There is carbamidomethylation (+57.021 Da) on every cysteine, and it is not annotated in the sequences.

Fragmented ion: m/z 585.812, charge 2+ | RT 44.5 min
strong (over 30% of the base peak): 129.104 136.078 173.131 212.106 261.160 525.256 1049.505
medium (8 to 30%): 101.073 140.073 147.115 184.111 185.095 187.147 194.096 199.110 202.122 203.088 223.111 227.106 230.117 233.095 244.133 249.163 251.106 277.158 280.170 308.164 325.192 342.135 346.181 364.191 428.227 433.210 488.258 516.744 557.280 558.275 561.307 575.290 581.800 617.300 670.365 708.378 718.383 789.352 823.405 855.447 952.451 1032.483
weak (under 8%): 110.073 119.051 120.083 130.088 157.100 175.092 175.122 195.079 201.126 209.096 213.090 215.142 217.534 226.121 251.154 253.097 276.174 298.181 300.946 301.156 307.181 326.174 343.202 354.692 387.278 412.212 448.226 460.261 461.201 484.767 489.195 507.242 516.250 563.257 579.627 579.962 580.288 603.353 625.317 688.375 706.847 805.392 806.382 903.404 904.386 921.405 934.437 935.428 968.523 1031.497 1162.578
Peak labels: {"175.122": "y1", "387.278": "y3", "603.353": "y5", "718.383": "y6", "855.447": "y7", "428.227": "y7^2", "968.523": "y8", "484.767": "y8^2", "203.088": "b2", "433.210": "b8-18^2", "175.092": "a2", "110.073": "immonium H"}
Rank 1: MALHDTDVLR (0.80)

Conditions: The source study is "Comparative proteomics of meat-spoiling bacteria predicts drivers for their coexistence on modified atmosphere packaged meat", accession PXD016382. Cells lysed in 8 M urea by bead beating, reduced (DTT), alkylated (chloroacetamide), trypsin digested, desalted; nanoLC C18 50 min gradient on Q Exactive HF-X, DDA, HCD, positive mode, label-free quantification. The sample: material: bacterial cells; medium: meat simulation medium; time: exponential growth phase. The proteins underwent trypsin digestion. Measured on Q Exactive HF-X (HCD).